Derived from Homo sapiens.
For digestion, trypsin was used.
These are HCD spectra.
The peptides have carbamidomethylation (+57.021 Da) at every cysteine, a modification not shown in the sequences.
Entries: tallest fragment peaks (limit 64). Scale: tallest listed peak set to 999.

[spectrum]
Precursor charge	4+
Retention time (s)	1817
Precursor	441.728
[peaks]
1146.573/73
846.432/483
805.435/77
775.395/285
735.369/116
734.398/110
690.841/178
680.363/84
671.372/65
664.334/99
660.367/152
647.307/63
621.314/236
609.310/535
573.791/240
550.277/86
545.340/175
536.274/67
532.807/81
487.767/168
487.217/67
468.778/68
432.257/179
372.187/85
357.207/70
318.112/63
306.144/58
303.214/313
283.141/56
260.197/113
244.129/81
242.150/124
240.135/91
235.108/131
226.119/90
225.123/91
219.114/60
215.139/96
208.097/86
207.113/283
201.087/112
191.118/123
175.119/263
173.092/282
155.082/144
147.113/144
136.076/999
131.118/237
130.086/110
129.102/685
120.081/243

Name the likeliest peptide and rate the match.
LQAAYAGDKADDIQ(deam)KR
Conf.: 99%

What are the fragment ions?
136.076 -> imm(Y), 175.119 -> y1, 207.113 -> int AY-CO, 225.123 -> b2-NH3, 235.108 -> int AY, 242.150 -> b2, 244.129 -> int DK, 303.214 -> y2, 306.144 -> int AAY, 372.187 -> int AGDK, 432.257 -> y3, 487.767 -> y8++, 536.274 -> y9-H2O++, 545.340 -> y4, 573.791 -> y10++, 609.310 -> y11++, 660.367 -> y5, 690.841 -> y12++, 775.395 -> y6, 846.432 -> y7, 1146.573 -> y10

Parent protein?
Spectrin beta chain, non-erythrocytic 1 (SPTBN1, Q01082), residues 1870 to 1885.